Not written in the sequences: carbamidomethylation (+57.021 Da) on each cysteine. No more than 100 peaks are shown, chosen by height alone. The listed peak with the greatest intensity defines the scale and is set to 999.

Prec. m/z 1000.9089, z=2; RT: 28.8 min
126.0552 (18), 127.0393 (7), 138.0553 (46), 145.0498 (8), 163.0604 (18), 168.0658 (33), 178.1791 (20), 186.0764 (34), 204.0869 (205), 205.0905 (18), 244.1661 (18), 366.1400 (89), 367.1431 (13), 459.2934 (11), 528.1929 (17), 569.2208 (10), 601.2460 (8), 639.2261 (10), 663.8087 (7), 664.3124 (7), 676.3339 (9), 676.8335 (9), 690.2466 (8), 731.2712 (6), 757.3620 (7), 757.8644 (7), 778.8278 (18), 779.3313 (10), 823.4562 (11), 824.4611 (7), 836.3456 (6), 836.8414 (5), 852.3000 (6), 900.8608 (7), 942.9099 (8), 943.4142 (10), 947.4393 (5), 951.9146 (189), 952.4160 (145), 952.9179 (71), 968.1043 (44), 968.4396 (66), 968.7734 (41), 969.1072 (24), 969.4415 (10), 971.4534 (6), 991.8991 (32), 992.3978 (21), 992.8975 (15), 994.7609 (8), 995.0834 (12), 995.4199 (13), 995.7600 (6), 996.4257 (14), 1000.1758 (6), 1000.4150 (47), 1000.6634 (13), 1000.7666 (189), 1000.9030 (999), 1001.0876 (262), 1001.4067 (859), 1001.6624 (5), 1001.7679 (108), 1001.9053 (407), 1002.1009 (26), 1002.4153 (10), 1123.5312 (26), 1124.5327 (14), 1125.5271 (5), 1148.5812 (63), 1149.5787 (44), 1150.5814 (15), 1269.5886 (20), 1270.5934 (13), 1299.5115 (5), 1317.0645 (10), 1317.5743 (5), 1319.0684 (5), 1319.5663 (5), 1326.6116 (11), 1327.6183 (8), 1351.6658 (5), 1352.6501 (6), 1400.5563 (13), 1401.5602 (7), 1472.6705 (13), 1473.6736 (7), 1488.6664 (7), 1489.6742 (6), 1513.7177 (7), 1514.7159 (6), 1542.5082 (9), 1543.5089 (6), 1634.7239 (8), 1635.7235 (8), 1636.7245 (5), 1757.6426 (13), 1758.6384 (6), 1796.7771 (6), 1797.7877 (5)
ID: AEEDGVTGS(+79.97)QDEEDSKPK
Confidence: confident
Molecular formula: C76H122N21O40P | Cleavages seen: 8 of 17 | Source protein: Calnexin (Canx, P35564) | Organism: Mus musculus | Residues the ladder does not order: A1-E2, G5-V6, G8-Q10, D11-D14, S15-K16, P17-K18
Peak identities: 1000.9030: precursor^2+, 1001.4067: precursor^2+ isotope, 1001.9053: precursor^2+ 2nd isotope, 951.9146: precursor-H3PO4^2+, 952.4160: precursor-H3PO4^2+ isotope, 952.9179: precursor-H3PO4^2+ 2nd isotope, 991.8991: precursor-H2O^2+, 992.3978: precursor-H2O^2+ isotope, 244.1661: y2, 778.8278: y14^2+, 992.8975: precursor-H2O^2+ 2nd isotope, 1400.5563: y12, 1757.6426: b16, 459.2934: y4, 1002.4153: precursor^2+ 3rd isotope, 779.3313: y14^2+ isotope, 1542.5082: b14, 601.2460: b6, 900.8608: y16^2+, 1401.5602: y12 isotope, 1543.5089: b14 isotope, 836.3456: y15^2+, 1758.6384: b16 isotope, 947.4393: y8, 1299.5115: y11, 836.8414: y15^2+ isotope

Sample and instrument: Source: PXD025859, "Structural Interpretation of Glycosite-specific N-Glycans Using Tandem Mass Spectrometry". Sample details: organism: Mus musculus; material: brain; treatment: sialidase. Digestion protease: trypsin. Precursors were fragmented using HCD; instrument: Orbitrap Fusion Lumos.